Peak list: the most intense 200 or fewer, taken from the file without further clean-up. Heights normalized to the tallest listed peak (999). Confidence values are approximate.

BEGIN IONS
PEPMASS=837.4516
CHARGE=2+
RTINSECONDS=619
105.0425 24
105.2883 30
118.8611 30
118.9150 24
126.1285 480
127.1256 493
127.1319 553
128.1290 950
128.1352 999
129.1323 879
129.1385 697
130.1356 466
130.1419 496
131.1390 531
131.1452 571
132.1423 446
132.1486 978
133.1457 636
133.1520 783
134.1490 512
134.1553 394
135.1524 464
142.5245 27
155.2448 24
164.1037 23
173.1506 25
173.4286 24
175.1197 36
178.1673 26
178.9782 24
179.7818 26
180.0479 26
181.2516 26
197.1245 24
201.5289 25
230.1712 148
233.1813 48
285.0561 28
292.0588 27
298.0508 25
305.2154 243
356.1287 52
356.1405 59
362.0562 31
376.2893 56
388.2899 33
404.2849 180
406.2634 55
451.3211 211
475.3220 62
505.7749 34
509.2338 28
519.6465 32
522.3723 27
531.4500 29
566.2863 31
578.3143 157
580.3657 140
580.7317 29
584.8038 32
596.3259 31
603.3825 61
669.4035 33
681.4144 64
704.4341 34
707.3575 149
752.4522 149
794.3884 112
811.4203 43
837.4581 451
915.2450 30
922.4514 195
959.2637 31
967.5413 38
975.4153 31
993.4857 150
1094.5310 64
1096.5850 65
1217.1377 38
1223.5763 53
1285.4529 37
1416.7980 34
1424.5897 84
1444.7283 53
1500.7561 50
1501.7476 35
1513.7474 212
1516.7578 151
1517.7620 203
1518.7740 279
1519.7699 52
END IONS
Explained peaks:
451.3211 → y1 +K(+304.21)
580.3657 → y2 +E
681.4144 → y3 +T
752.4522 → y4 +A
967.5413 → y6 +SQ
1096.5850 → y7 +E
406.2634 → b1 +(+304.21)-T
578.3143 → b3 +GD
707.3575 → b4 +E
794.3884 → b5 +S
922.4514 → b6 +Q
993.4857 → b7 +A
1094.5310 → b8 +T
1223.5763 → b9 +E
305.2154 → tag ion
126.1285 → tag reporter
127.1256 → tag reporter
127.1319 → tag reporter
128.1290 → tag reporter
128.1352 → tag reporter
129.1323 → tag reporter
129.1385 → tag reporter
130.1356 → tag reporter
130.1419 → tag reporter
131.1390 → tag reporter
131.1452 → tag reporter
132.1423 → tag reporter
132.1486 → tag reporter
133.1457 → tag reporter
133.1520 → tag reporter
134.1490 → tag reporter
134.1553 → tag reporter
135.1524 → tag reporter
Peptide matches:
  (+304.21)-TGDESQATEK(+304.21) 99%
Mods: a TMTpro tag on the N-terminus and a TMTpro tag on K10; Monoisotopic mass: 1672.8765 Da; Error: +7.3 ppm; Bond coverage: 8 of 9; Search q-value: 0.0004; Source protein: Afamin (Afm, O89020); Protein positions: 597-606; Residues the ladder does not order: G2-D3

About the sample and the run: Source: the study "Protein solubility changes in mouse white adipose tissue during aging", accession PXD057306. Taxonomy: Mus musculus. Tissue fractions run on short SDS gels, in-gel trypsin digestion, 18-plex TMT labeling, pooling, basic pH reverse phase fractionation; nano C18 90 min gradient, Q Exactive HF data-dependent HCD MS/MS. Sample conditions: run type: fraction series; material: white adipose tissue; fraction: basic pH reverse phase fraction 12. Digestion: trypsin. Fragmentation by HCD; spectra measured on Q Exactive HF.